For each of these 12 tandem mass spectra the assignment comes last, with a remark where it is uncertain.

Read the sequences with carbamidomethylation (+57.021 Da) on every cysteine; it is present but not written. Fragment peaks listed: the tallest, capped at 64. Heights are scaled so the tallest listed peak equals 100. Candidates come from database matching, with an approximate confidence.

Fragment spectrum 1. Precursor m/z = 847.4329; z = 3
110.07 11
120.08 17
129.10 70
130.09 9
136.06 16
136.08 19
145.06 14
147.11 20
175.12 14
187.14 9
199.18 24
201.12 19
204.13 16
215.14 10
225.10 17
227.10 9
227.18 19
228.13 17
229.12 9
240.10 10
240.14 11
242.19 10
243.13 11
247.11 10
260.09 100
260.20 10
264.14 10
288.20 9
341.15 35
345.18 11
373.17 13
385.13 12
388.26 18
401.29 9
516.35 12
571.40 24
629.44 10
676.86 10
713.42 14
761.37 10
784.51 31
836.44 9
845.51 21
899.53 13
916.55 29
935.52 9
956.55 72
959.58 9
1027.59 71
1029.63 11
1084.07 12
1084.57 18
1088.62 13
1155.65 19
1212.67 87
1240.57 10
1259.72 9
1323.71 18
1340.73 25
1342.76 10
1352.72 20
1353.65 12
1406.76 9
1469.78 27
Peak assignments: 129.10 [y1-H2O], 130.09 [y1-NH3], 145.06 [b2], 147.11 [y1], 204.13 [y2], 260.09 [b3], 345.18 [a4], 373.17 [b4], 388.26 [y4], 516.35 [y5], 629.44 [y6], 845.51 [y8], 916.55 [y9], 1029.63 [y10], 1084.07 [y20^2+], 1084.57 [y20^2+ isotope], 1259.72 [y12], 1342.76 [y13-CH4SO], 1406.76 [y13]
Candidates:
1) SGDLSTSDEKIM[Oxidation]ETIASELKAIGK via the M+1 peak (prob. 99%)

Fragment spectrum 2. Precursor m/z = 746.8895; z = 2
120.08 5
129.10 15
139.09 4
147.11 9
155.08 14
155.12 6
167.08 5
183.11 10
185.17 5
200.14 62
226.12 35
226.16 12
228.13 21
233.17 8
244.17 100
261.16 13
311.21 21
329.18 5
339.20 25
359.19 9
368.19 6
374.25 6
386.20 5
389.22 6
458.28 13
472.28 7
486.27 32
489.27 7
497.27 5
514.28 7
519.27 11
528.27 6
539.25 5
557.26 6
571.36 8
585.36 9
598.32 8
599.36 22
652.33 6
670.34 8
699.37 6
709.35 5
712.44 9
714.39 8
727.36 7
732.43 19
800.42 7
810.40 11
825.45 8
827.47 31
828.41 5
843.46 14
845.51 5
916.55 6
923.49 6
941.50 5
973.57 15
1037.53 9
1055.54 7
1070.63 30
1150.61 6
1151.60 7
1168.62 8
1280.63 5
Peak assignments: nothing assigned
Candidates: unidentified

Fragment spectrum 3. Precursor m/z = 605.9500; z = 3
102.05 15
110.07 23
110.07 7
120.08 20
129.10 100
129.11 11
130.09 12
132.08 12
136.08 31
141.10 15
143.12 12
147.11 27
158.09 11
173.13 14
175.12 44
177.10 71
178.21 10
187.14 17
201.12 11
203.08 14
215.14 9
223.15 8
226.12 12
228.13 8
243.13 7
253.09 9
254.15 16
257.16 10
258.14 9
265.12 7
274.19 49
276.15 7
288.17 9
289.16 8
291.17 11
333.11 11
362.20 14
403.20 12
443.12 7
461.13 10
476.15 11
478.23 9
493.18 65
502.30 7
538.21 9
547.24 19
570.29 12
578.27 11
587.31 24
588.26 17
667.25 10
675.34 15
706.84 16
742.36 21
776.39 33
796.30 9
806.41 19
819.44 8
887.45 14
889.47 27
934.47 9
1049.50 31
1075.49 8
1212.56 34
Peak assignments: nothing assigned
Candidates: unidentified

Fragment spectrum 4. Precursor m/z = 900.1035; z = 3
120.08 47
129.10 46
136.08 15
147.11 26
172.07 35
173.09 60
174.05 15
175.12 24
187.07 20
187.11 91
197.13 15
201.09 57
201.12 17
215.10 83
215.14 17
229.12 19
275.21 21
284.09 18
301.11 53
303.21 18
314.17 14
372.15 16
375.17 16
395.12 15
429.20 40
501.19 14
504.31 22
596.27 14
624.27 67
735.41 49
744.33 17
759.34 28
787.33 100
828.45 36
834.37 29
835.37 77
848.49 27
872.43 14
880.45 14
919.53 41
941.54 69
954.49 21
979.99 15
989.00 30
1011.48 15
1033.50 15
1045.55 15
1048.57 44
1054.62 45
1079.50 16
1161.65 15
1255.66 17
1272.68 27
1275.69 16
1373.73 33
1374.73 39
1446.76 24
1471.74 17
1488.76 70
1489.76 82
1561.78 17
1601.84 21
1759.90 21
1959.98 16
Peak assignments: 120.08 [imm. F], 175.12 [y1], 187.11 [a2], 215.10 [b2], 303.21 [y2], 314.17 [b3], 429.20 [b4], 735.41 [y6], 848.49 [y7], 919.53 [y8], 1048.57 [y9], 1161.65 [y10], 1275.69 [y11], 1446.76 [y13], 1561.78 [y14]
Candidates:
1) DVVDIAFDNM[Oxidation]DGNNLEALGFVEKR via the M+1 peak (prob. 90%)

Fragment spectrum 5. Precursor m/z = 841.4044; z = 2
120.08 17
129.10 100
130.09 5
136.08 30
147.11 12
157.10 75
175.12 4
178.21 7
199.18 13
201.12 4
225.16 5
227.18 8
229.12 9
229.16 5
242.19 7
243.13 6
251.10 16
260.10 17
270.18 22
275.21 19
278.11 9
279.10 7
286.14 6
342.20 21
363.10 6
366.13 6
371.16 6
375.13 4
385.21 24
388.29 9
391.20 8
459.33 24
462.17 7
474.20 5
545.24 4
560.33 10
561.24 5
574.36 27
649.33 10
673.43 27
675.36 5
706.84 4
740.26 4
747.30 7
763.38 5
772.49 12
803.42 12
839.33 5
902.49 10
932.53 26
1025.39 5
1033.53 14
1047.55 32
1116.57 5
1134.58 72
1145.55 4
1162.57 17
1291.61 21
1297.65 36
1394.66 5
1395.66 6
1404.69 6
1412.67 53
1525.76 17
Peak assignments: nothing assigned
Candidates: unknown

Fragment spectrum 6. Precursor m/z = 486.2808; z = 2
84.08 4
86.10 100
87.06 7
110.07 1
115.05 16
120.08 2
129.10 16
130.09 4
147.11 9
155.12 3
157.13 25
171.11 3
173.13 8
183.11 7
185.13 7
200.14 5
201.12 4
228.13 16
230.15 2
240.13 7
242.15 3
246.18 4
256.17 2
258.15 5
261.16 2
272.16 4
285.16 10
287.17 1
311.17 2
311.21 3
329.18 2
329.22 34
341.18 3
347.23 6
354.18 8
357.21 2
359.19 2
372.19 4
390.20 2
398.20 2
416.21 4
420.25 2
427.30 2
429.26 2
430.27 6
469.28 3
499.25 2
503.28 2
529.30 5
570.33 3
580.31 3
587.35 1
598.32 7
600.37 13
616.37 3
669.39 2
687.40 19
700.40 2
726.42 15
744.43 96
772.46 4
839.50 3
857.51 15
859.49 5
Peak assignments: nothing assigned
Candidates: not identified

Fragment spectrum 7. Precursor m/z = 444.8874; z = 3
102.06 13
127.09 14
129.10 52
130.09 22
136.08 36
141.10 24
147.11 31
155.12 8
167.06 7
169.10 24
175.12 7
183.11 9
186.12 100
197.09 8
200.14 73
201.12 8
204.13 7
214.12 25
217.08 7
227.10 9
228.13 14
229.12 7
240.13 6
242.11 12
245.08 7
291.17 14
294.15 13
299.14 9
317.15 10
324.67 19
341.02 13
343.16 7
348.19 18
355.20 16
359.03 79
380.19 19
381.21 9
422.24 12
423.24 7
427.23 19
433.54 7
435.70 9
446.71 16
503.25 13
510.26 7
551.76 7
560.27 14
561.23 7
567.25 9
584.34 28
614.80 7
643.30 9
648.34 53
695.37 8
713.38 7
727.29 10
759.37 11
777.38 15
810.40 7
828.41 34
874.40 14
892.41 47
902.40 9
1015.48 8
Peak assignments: 102.06 [imm. E], 129.10 [y1-H2O], 130.09 [y1-NH3], 147.11 [y1], 186.12 [a2], 197.09 [b2-NH3], 214.12 [b2], 294.15 [y2], 324.67 [y5^2+], 343.16 [int(NID)], 355.20 [int(PEK)], 380.19 [y6-H2O^2+], 422.24 [y3], 423.24 [b4-H2O], 446.71 [y7^2+], 503.25 [y8^2+], 551.76 [y9-NH3^2+], 560.27 [y9^2+], 584.34 [y5-CH4SO], 648.34 [y5], 713.38 [y6-CH4SO], 759.37 [y6-H2O], 777.38 [y6], 828.41 [y7-CH4SO], 874.40 [y7-H2O], 892.41 [y7]
Candidates:
1) NVNIDEPEKM[Oxidation]K (prob. 99%)

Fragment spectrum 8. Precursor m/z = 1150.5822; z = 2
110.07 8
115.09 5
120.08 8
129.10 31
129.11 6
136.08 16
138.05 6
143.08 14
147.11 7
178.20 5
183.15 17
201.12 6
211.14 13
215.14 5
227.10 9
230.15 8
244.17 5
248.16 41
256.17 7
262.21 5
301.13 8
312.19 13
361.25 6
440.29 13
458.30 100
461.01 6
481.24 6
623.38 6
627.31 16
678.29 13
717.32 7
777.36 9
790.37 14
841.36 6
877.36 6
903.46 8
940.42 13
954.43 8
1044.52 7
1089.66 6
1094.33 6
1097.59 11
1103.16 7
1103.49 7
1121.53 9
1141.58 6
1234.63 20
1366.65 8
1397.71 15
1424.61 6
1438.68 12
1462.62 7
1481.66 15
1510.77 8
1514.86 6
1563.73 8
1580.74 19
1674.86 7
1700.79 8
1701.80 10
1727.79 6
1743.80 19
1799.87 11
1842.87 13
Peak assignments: 110.07 [imm. H], 129.10 [y1-H2O], 136.08 [imm. Y], 147.11 [y1], 183.15 [int(PL-CO)], 211.14 [int(PL)], 215.14 [int(LT)], 230.15 [y2-H2O], 248.16 [y2], 301.13 [int(YH)], 312.19 [int(PLT)], 361.25 [y3], 440.29 [y4-H2O], 458.30 [y4], 481.24 [b4-NH3], 627.31 [b5], 790.37 [b6], 903.46 [b7], 1097.59 [y9], 1141.58 [p-H2O^2+], 1234.63 [y10], 1366.65 [b10], 1397.71 [y11], 1481.66 [b11], 1510.77 [y12], 1563.73 [b12-NH3], 1580.74 [b12], 1743.80 [b13], 1842.87 [b14]
Candidates:
1) [Acetyl]-VLN[Deamidated]QEYLYHYDVYVPLTK (prob. 80%)
2) [Acetyl]-VLNQ[Deamidated]EYLYHYDVYVPLTK (prob. 15%)
These differ only in where the modification sits.

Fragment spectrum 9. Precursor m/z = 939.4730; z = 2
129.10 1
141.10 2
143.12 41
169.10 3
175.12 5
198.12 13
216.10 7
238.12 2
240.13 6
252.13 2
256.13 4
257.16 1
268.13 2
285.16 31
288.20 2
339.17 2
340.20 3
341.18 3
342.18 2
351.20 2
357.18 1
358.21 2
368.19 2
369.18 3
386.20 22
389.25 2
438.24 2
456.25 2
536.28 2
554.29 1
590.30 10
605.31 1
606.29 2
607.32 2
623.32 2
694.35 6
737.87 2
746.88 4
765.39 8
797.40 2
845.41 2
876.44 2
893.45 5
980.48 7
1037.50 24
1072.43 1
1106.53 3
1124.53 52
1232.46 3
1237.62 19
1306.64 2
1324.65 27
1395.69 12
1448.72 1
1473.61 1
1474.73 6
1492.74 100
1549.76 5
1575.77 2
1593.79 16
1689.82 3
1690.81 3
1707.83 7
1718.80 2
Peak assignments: nothing assigned
Candidates: no confident match

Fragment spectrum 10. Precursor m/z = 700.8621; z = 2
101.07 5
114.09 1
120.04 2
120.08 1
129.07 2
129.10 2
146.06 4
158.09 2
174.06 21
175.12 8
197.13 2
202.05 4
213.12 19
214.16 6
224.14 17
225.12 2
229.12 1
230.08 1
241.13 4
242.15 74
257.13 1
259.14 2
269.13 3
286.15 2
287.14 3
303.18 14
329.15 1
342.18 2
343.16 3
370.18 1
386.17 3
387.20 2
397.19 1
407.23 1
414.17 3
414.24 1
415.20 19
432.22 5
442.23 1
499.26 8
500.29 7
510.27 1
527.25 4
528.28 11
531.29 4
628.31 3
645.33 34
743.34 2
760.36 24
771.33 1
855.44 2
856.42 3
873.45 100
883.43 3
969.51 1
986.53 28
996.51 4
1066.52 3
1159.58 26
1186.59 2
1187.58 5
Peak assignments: nothing assigned
Candidates: unidentified

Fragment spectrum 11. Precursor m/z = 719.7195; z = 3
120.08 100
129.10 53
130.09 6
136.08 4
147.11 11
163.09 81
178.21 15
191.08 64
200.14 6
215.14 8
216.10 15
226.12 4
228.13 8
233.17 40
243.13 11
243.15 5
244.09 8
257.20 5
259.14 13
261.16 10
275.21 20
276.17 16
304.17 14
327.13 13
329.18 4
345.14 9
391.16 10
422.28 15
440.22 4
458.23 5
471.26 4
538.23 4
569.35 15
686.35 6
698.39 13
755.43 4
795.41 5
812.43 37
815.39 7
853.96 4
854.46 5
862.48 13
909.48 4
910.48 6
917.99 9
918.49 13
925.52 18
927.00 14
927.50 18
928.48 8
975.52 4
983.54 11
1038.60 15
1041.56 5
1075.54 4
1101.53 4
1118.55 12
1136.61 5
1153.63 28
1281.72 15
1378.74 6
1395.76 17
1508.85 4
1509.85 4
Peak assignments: 120.08 [imm. F], 129.10 [y1-H2O], 130.09 [y1-NH3], 147.11 [y1], 200.14 [int(NL-CO)], 215.14 [int(IE-CO)], 216.10 [int(TN)], 228.13 [int(NL)], 243.13 [int(IE)], 243.15 [int(NK)], 244.09 [int(NE)], 257.20 [y2-H2O], 275.21 [y2], 276.17 [int(FK)], 327.13 [int(ETN-H2O)], 329.18 [int(TNL)], 345.14 [int(ETN)], 391.16 [int(NEF)], 422.28 [y3], 458.23 [int(IETN)], 471.26 [int(LNKD)], 538.23 [int(NEFF)], 569.35 [y4], 698.39 [y5], 795.41 [y6-NH3], 812.43 [y6], 853.96 [y14-NH3^2+], 854.46 [y14-NH3^2+ isotope], 862.48 [y14^2+], 917.99 [y15-H2O^2+], 918.49 [y15-NH3^2+], 925.52 [y7], 927.00 [y15^2+], 927.50 [y15^2+ isotope], 983.54 [y16^2+], 1038.60 [y8], 1136.61 [y9-NH3], 1153.63 [y9], 1281.72 [y10], 1378.74 [y11-NH3], 1395.76 [y11], 1508.85 [y12], 1509.85 [y12 isotope]
Candidates:
1) [Acetyl]-FIETNLNKDLINEFFKK via the M+2 peak (prob. 99%)

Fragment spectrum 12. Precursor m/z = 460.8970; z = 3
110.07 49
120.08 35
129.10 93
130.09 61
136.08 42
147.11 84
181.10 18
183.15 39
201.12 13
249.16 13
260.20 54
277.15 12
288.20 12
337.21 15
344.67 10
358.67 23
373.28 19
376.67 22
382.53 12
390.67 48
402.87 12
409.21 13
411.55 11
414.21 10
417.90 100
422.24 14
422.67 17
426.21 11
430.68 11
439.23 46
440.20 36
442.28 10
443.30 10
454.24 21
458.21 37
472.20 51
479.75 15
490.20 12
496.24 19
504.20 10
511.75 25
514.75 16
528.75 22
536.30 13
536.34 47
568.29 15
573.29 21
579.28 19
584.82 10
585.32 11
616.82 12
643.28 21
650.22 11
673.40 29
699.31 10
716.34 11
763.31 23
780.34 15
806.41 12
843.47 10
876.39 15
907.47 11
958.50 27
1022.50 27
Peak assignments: 110.07 [imm. H], 129.10 [y1-H2O], 130.09 [y1-NH3], 136.08 [imm. Y], 147.11 [y1], 181.10 [b2-CH4SO], 260.20 [y2], 337.21 [y5^2+], 373.28 [y3], 409.21 [b4-CH4SO], 411.55 [y10^3+], 414.21 [int(HYI)], 422.24 [y7-CH4SO^2+], 422.67 [b7^2+], 439.23 [p-CH4SO^3+], 454.24 [y7^2+], 479.75 [y8-CH4SO^2+], 496.24 [b5-CH4SO], 504.20 [b8^2+], 511.75 [y8^2+], 536.30 [y9-CH4SO^2+], 536.34 [y4], 568.29 [y9^2+], 584.82 [y10-CH4SO^2+], 585.32 [y10-CH4SO^2+ isotope], 616.82 [y10^2+], 643.28 [b6-CH4SO], 673.40 [y5], 780.34 [b7-CH4SO], 843.47 [y7-CH4SO], 907.47 [y7], 958.50 [y8-CH4SO], 1022.50 [y8]
Candidates:
1) M[Oxidation]PIDSM[Oxidation]HYILK via the M+1 peak (prob. 99%)

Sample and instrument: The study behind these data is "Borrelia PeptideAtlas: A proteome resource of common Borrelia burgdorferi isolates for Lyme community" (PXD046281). Sample origin: Borreliella burgdorferi. Proteome resource for common Borrelia burgdorferi isolates, built from total proteome, secretome and membrane proteome datasets of laboratory and infective isolates grown under different conditions. These runs cover B31 in stationary phase, surface-biotinylated membrane proteome of B31-5A4, and a high pH fractionated total proteome of B31-5A4. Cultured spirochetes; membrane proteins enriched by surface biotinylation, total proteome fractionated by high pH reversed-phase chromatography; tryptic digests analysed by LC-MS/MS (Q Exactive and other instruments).